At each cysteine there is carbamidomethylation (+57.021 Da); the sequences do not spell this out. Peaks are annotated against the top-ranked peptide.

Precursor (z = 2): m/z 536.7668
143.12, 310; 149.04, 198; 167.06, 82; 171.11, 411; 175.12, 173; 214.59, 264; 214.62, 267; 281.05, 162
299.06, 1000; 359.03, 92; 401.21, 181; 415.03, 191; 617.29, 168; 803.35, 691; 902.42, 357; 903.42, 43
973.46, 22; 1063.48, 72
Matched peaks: 803.35 y7, 171.11 b2, 902.42 y8, 143.12 a2, 401.21 y3, 175.12 y1, 617.29 y5, 973.46 y9
Top candidate: VAVGQ[Deamidated]TDPER - 0.98
Modified residues: deamidation on Q5
Chemical formula: C44H73N13O18
Mass error: -0.6 ppm
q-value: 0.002

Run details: Digestion protease: trypsin. The instrument was Q Exactive.